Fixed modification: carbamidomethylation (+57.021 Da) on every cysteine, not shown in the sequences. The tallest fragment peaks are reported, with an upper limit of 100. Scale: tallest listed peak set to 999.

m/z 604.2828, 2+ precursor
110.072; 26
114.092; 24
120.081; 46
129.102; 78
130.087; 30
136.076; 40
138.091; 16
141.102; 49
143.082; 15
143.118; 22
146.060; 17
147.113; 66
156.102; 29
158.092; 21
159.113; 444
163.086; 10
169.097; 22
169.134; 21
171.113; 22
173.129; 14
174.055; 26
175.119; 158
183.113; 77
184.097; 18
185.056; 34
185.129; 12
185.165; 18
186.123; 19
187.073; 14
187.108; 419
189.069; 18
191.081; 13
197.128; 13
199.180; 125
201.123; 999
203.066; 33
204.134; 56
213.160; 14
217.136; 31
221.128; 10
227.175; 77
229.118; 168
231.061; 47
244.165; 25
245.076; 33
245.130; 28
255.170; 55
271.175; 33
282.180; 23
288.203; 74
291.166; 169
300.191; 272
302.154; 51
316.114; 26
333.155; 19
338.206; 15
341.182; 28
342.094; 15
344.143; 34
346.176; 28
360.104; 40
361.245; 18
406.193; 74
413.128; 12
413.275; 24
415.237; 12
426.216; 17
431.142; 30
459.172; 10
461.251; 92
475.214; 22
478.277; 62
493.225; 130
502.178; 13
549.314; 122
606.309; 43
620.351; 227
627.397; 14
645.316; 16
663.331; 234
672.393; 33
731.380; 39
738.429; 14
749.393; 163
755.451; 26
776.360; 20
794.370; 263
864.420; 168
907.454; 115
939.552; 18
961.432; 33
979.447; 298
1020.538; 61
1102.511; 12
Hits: {"DLDDEAAW[Trp->Kynurenin]IR": "very likely, 90%"}
Modified residues: oxidation to kynurenine on W8
Molecular formula: C51H78N14O20
Mass error: -0.5 ppm
Intensity explained: 42%
Bond coverage: 8 of 9
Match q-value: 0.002
Measured neutral mass: 1206.551 Da
Order taken from the database: D1-L2
Ions assigned:
| m/z | ion |
|---|---|
| 158.092 | y1-NH3+ |
| 175.119 | y1+ |
| 201.123 | a2+ |
| 229.118 | b2+ |
| 271.175 | y2-NH3+ |
| 288.203 | y2+ |
| 316.114 | int(DEA) |
| 333.155 | int(AAW[Trp->Kynurenin]) |
| 342.094 | int(DDE-H2O) |
| 344.143 | b3+ |
| 360.104 | int(DDE) |
| 431.142 | int(DDEA) |
| 459.172 | b4+ |
| 461.251 | y3-NH3+ |
| 478.277 | y3+ |
| 549.314 | y4+ |
| 620.351 | y5+ |
| 731.380 | y6-H2O+ |
| 749.393 | y6+ |
| 864.420 | y7+ |
| 961.432 | y8-H2O+ |
| 979.447 | y8+ |

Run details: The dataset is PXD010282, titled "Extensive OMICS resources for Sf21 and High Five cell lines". The study's record names Spodoptera frugiperda and Trichoplusia ni. Conditions of this sample: strain: Sf21; material: cells; extract: tryptic peptides, high pH reversed-phase prefractionated; method: MaxQuant Andromeda peak list, HCD FTMS. The sample was digested using trypsin. Fragments with a clear isotope pattern were recalculated as singly charged ions.